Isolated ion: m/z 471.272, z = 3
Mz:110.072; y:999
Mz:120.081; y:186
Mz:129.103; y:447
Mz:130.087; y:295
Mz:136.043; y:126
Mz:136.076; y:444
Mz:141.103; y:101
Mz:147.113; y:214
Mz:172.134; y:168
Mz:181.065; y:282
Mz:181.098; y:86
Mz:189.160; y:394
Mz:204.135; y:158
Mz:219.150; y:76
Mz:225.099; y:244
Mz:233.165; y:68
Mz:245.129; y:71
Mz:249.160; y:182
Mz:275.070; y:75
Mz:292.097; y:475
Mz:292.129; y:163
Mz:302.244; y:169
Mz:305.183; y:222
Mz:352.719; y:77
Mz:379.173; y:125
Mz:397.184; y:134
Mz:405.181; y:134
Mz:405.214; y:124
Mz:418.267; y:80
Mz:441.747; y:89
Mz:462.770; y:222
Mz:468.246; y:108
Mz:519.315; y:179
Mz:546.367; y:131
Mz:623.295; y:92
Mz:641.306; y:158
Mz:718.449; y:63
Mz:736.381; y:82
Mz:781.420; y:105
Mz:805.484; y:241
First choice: IYQLLAK(+114.04)ASYK
Conf.: high, 90%
Competing matches: none
Mods: a diglycine remnant of ubiquitin on K7
Theoretical neutral mass: 1410.7871 Da
Bond coverage: 4 of 10
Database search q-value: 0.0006
Peak annotations: y1-H2O = 129.10, imm. Y = 136.08, y1-NH3 = 130.09, y1 = 147.11, a2 = 249.16, b3 = 405.21, y4 = 468.25, y6 = 781.42

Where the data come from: Sample species: Homo sapiens. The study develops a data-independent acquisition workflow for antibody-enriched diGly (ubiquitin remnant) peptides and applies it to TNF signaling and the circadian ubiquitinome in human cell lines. Proteolytic enzyme: trypsin. The spectra come from Q Exactive, and fragmentation was by HCD.